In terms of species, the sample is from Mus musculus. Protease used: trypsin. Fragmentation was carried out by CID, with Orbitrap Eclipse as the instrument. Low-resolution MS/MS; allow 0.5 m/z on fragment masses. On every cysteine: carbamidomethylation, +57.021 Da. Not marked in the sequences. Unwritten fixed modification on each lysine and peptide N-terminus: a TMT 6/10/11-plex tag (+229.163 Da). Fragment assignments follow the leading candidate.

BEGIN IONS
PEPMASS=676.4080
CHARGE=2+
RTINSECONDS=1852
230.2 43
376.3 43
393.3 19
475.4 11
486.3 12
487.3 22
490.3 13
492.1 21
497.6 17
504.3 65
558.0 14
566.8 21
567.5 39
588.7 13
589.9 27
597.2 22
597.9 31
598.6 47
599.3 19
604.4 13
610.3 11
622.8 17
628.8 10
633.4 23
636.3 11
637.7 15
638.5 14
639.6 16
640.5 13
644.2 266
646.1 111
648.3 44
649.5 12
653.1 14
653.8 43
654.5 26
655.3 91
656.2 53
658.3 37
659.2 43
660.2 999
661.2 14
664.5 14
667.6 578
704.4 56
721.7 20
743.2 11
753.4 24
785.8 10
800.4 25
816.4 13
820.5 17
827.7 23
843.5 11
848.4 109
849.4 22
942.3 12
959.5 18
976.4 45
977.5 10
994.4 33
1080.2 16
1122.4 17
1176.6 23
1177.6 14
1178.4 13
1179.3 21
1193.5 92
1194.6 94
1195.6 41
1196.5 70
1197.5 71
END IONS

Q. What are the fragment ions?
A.
376.3 → y1
504.3 → y2
633.4 → y3
704.4 → y4
492.1 → b2
648.3 → b3
848.4 → b5
976.4 → b6
487.3 → y2-NH3
667.6 → parent-H2O²⁺
849.4 → b5 iso1
977.5 → b6 iso1

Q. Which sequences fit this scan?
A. YVRAEQK
Assignment confidence: 99%

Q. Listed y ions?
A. y1, y2, y3 and y4.

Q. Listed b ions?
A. b2, b3, b5 and b6.

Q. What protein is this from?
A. Amyloid-beta precursor protein (App, P12023), residues 497 to 503.

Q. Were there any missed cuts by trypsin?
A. 1: after R3.